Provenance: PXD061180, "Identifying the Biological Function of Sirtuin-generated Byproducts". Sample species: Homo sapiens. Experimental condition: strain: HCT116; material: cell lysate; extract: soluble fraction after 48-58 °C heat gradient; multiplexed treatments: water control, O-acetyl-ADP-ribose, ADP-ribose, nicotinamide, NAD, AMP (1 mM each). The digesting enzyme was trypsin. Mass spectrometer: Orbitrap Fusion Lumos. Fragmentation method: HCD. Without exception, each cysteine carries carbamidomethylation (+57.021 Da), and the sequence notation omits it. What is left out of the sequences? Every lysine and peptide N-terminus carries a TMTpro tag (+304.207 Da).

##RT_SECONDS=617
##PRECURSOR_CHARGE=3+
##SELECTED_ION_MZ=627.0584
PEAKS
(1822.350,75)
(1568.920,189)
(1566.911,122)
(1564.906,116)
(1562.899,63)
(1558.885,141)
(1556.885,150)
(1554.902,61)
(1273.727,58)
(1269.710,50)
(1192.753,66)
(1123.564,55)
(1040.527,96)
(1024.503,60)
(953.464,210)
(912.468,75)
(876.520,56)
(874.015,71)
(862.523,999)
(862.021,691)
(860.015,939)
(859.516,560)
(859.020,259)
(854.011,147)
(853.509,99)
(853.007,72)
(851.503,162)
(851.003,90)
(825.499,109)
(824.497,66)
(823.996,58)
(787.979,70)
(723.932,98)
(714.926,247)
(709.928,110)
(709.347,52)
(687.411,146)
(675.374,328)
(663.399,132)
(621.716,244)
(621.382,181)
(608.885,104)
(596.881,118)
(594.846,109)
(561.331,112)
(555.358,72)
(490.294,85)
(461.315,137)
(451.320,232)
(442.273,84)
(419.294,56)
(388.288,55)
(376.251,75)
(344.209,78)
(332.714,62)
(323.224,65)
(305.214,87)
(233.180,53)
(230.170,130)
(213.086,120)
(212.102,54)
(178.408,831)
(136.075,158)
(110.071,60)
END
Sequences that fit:
  RPEPKPDK, probability 85%
Mass error: +1.3 ppm
Bond coverage: 4 of 7
Neutral mass: 1878.153 Da
Order not shown by the fragments: P2-E3, P4-K5, P6-D7
Annotated peaks: 714.926 [b7 2+], 621.716 [precursor-NH3 3+ 13C], 451.320 [y1], 621.382 [precursor-NH3 3+], 687.411 [b3], 461.315 [b1], 663.399 [y3], 596.881 [y5 2+], 709.928 [y7 2+], 608.885 [b5 2+], 305.214 [cleaved tag], 344.209 [b3 2+], 1192.753 [y5]